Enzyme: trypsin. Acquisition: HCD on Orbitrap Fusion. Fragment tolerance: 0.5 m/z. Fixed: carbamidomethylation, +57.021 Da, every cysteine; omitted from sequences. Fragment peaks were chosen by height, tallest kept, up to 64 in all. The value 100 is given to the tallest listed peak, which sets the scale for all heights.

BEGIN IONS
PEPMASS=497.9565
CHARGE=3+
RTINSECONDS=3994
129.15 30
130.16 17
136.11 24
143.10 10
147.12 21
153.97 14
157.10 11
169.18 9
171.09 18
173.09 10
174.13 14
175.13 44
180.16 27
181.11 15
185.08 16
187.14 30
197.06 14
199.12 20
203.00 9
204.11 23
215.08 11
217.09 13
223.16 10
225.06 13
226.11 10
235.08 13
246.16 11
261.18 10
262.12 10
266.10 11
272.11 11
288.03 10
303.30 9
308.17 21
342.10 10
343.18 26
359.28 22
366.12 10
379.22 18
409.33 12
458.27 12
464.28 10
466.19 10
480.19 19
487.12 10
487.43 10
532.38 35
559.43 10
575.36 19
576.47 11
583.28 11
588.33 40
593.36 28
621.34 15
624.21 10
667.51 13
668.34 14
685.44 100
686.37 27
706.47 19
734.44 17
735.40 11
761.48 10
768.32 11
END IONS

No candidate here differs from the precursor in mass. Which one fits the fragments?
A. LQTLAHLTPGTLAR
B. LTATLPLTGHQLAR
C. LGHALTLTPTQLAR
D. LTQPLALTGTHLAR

Choice C, LGHALTLTPTQLAR. Counting the matched b and y ions gives 8 for A, 7 for B, 14 for C and 8 for D.

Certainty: 0.99
Peak assignments:
143.10	a2
157.10	y1-18
171.09	b2
175.13	y1
246.16	y2
308.17	b3
359.28	y3
379.22	b4
487.43	y4
575.36	b6-18
588.33	y5
593.36	b6
668.34	y6-17
685.44	y6
686.37	y6 isotope
706.47	b7